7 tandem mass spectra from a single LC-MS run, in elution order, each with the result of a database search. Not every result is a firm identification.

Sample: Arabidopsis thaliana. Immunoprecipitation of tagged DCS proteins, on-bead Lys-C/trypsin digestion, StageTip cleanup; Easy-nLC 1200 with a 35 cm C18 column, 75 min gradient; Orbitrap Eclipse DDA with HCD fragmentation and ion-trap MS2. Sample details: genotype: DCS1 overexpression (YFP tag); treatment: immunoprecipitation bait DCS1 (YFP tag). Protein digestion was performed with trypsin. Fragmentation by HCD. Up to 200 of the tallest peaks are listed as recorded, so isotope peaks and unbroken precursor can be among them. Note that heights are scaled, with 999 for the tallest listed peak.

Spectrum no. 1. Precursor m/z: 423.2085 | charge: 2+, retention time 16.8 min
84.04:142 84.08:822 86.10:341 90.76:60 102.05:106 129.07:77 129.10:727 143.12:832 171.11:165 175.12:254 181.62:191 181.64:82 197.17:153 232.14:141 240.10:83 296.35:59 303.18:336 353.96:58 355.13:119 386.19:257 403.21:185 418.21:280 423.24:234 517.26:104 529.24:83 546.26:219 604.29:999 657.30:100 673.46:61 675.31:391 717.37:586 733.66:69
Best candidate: GLEQDAGR (prob. 98%)
Modifications: none | Calculated mass: 844.4039 Da | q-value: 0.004 | Order not fixed by the main ion series: G1-L2
Peak identities: 84.04: immonium E-H2O, 86.10: immonium L/I, 102.05: immonium E, 129.07: int. AG, 143.12: a2, 171.11: b2, 175.12: y1, 232.14: y2, 303.18: y3, 386.19: y7-NH3++, 418.21: y4, 529.24: y5-NH3, 546.26: y5, 657.30: y6-H2O, 675.31: y6

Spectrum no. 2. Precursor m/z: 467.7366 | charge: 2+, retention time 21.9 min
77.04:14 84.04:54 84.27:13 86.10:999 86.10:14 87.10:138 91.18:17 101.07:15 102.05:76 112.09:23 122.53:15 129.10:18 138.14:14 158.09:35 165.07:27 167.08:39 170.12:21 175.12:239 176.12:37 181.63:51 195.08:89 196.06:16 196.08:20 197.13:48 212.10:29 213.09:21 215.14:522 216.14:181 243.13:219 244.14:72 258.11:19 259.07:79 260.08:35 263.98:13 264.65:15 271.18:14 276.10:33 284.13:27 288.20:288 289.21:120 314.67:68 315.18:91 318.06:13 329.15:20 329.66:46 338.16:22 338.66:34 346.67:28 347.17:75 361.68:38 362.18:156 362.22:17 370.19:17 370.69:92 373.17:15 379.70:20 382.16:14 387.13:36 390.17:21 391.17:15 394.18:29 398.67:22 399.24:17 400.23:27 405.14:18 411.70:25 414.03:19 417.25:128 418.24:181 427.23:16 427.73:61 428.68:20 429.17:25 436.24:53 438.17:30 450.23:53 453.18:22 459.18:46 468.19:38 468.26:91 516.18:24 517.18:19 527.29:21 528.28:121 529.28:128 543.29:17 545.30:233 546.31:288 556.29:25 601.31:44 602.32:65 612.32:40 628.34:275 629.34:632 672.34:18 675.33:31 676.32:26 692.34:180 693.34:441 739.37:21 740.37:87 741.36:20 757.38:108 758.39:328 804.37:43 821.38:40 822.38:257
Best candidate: LEM(ox)QELR (prob. 95%)
Modifications: oxidation on M3 | Calculated mass: 933.4590 Da | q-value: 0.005 | Order not fixed by the main ion series: none
Peak identities: 84.04: immonium E-H2O, 86.10: immonium L/I, 87.10: immonium L/I M+1, 101.07: immonium Q, 102.05: immonium E, 112.09: immonium R-NH3, 158.09: y1-NH3, 175.12: y1, 176.12: y1 M+1, 215.14: a2, 216.14: a2 M+1, 243.13: b2, 244.14: b2 M+1, 258.11: int. QE, 271.18: y2-NH3, 276.10: int. M(ox)Q, 288.20: y2, 289.21: y2 M+1, 314.67: y5-CH4SO++, 338.16: y5-NH3++, 346.67: y5++, 362.18: a3, 387.13: int. EM(ox)Q-H2O, 390.17: b3, 399.24: y3-H2O, 405.14: int. EM(ox)Q, 417.25: y3, 527.29: y4-H2O, 528.28: y4-NH3, 545.30: y4, 628.34: y5-CH4SO, 692.34: y5, 757.38: y6-CH4SO, 821.38: y6

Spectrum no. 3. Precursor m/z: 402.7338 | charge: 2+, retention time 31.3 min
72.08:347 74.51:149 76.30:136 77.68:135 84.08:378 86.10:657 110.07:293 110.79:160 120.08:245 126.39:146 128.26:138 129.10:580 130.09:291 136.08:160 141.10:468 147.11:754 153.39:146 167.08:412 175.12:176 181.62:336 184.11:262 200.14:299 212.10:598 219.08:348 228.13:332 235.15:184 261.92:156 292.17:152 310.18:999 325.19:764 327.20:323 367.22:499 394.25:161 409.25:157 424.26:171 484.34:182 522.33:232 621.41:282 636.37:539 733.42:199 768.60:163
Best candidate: APNLVYK (prob. 95%)
Modifications: none | Calculated mass: 803.4541 Da | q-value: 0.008 | Order not fixed by the main ion series: none
Peak identities: 72.08: immonium V, 84.08: immonium K-NH3, 86.10: immonium L/I, 129.10: y1-H2O, 130.09: y1-NH3, 136.08: immonium Y, 141.10: a2, 147.11: y1, 184.11: int. PN-CO, 200.14: int. NL-CO, 212.10: int. PN, 228.13: int. NL, 292.17: y2-H2O, 310.18: y2, 325.19: int. PNL, 327.20: int. NLV, 367.22: y6++, 409.25: y3, 424.26: int. PNLV, 522.33: y4, 636.37: y5, 733.42: y6

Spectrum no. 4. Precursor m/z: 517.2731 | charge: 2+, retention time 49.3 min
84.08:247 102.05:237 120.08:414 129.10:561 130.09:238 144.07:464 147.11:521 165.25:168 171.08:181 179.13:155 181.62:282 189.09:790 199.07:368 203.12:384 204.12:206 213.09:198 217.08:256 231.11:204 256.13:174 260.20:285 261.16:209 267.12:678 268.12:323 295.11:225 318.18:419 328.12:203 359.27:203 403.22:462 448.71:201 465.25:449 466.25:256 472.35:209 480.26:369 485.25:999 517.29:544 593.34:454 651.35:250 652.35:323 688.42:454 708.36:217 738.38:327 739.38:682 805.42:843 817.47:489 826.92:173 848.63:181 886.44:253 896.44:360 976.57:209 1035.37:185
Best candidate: DTETDIVLK (prob. 95%)
Modifications: none | Calculated mass: 1032.5339 Da | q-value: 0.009 | Order not fixed by the main ion series: D1-T2, T4-D5
Peak identities: 84.08: immonium K-NH3, 102.05: immonium E, 129.10: y1-H2O, 130.09: y1-NH3, 147.11: y1, 189.09: a2, 199.07: b2-H2O, 217.08: b2, 260.20: y2, 328.12: b3-H2O, 359.27: y3, 472.35: y4, 688.42: y6, 817.47: y7
Apparently also in the isolation window: M(ox)FSSVFGNK, 2+, precursor 516.74. Ions: 261.16: y2, 318.18: y3, 465.25: y4, 651.35: y6, 738.38: y7

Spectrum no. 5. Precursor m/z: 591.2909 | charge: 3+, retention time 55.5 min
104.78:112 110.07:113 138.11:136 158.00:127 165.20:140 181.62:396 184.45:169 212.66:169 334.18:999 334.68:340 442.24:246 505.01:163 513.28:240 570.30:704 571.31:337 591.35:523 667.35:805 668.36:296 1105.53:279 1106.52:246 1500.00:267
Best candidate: not identified

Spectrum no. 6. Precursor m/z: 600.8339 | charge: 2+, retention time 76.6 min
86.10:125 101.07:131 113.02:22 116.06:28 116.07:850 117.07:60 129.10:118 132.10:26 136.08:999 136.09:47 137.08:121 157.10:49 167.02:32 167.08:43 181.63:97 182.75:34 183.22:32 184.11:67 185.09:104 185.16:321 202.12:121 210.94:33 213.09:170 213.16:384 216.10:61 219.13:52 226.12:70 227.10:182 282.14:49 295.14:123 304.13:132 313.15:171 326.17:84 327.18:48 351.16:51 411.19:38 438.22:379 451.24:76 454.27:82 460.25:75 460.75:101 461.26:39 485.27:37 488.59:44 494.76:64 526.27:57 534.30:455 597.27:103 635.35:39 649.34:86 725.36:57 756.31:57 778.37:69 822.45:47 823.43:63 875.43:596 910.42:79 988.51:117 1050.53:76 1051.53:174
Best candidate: IVLPEDPYVR (prob. 85%); else anything else (prob. 15%)
Modifications: none | Calculated mass: 1199.6550 Da | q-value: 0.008 | Order not fixed by the main ion series: I1-V2, P7-R10
Peak identities: 86.10: immonium L/I, 136.08: immonium Y, 137.08: immonium Y M+1, 185.09: int. DP-CO, 185.16: a2, 213.09: int. DP, 213.16: b2, 227.10: int. PE, 438.22: y7++, 494.76: y8++, 534.30: y4, 649.34: y5, 778.37: y6, 875.43: y7, 988.51: y8

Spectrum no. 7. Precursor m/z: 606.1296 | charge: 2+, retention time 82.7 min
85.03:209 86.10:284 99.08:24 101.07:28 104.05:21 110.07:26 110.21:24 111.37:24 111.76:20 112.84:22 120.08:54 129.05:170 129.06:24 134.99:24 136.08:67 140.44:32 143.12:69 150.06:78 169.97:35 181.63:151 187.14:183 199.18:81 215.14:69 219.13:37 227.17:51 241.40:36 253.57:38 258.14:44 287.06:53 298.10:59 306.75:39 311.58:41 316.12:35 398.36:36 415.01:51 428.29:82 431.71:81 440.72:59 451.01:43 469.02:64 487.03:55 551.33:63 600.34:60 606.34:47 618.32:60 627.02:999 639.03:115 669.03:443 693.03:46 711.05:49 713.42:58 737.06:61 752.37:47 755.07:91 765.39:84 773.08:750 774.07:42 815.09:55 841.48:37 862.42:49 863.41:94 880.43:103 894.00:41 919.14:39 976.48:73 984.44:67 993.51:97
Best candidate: unidentified